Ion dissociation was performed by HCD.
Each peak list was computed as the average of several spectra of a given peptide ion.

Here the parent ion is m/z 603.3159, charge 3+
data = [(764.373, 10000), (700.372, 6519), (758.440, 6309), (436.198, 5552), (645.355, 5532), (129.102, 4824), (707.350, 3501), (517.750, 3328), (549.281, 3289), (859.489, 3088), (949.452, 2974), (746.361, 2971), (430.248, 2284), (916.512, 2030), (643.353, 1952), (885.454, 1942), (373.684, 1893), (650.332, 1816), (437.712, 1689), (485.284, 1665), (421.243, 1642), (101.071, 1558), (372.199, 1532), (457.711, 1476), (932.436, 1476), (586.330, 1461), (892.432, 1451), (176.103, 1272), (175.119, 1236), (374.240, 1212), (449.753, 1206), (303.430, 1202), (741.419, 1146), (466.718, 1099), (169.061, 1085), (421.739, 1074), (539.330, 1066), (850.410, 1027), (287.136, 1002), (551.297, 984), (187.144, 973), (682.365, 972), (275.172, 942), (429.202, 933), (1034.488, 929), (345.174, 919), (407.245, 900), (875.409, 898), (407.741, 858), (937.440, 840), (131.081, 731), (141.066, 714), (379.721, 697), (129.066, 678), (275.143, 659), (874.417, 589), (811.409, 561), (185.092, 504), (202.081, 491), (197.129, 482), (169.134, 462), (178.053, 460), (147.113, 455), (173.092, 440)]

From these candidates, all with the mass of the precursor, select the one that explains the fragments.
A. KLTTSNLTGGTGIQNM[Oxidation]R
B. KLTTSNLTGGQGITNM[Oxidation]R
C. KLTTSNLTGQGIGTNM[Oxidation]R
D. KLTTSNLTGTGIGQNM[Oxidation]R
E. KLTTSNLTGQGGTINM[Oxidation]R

(E)
Matches among the b and y ions: 10 for A, 13 for B, 13 for C, 10 for D and 16 for E.

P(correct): 99%
Assigned peaks: 175.119 = y1, 436.198 = y3, 549.281 = y4, 275.143 = y4^2, 650.332 = y5, 707.350 = y6, 764.373 = y7, 892.432 = y8, 949.452 = y9, 645.355 = b6, 758.440 = b7, 379.721 = b7^2, 859.489 = b8, 430.248 = b8^2, 916.512 = b9, 551.297 = b11^2, 372.199 = y3-64, 485.284 = y4-64, 586.330 = y5-64, 643.353 = y6-64, 345.174 = y6-18^2, 700.372 = y7-64, 746.361 = y7-18, 373.684 = y7-18^2, 874.417 = y8-18, 875.409 = y8-17, 437.712 = y8-18^2, 885.454 = y9-64, 466.718 = y9-17^2, 741.419 = b7-17, 421.243 = b8-18^2, 421.739 = b8-17^2, 449.753 = b9-18^2, 202.081 = int(SN), 287.136 = int(TGQ), 101.071 = immonium Q